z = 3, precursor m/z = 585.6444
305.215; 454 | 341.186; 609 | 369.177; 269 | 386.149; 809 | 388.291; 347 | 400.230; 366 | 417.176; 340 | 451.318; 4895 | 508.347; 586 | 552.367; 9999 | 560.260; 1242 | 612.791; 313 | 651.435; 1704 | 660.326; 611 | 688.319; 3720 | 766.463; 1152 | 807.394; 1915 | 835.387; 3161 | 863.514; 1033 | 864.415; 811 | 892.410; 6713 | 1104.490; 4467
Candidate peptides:
  RGVSC[Carbamidomethyl]QFGPDVTK[TMTpro] (0.99)
Modified residues: carbamidomethylation on C5 and a TMTpro tag on K13; Formula: C69[13C]7H124N20[15N]2O23S; Monoisotopic mass: 1753.9106 Da; Bonds covered: 9 of 12; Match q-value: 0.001; Precursor neutral mass: 1753.911 Da; Residues whose order the peaks leave open: R1-S4
Identified fragments: 305.22: whole tag; 369.18: int GPDV; 400.23: b4; 417.18: int FGPD; 451.32: y1; 552.37: y2; 560.26: b5; 651.44: y3; 660.33: a6; 688.32: b6; 766.46: y4; 807.39: a7; 835.39: b7; 863.51: y5; 864.42: a8; 892.41: b8; 1104.49: b10

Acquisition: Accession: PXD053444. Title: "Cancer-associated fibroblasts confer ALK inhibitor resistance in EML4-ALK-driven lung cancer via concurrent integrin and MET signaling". Source species: Homo sapiens. The sample: run type: fraction series; extract: whole proteome (no phospho-enrichment); tmt channels: vehicle (DMSO) or ALK inhibitor (AL1), monoculture or coculture with fibroblasts, 4 replicates each; fraction: 09. Peptides were produced with trypsin as the protease. The data come from Q Exactive.